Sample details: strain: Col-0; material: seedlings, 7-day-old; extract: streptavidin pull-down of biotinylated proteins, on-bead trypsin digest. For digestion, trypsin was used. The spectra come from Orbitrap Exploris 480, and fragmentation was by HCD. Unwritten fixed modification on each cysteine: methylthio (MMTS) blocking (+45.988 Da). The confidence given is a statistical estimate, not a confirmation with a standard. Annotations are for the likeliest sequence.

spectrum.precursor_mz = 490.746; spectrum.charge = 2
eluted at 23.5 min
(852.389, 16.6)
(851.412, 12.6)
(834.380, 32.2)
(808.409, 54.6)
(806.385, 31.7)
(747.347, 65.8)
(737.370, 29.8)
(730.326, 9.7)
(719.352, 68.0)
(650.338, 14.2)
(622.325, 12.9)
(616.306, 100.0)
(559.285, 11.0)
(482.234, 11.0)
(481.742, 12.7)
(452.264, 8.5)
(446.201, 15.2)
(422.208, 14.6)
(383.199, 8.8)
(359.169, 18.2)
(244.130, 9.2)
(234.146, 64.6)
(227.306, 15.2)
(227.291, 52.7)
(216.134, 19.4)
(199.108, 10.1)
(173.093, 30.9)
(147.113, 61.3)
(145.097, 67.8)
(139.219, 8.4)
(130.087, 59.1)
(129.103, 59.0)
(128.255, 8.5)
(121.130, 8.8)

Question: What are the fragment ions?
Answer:
ion	m/z
y1 +K	147.11
y2 +S	234.15
y4 +GM	422.21
y6 +SI	622.33
b3 +RSD	359.17
b4 +S	446.20
b5 +I	559.29
b6 +G	616.31
b7 +M	747.35
b8 +S	834.38
y1-H2O	129.10
y1-NH3	130.09
y2-H2O	216.13
b7-NH3	730.33
a7	719.35
a8	806.39
parent-H2O^2	481.74
parent-NH3^2	482.23

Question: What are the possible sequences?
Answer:
  RSDSIGMSK (confidence 0.99)

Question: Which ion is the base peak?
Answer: m/z 616.306 is due to b6, that is, the first 6 residues (RSDSIG), charge 1+.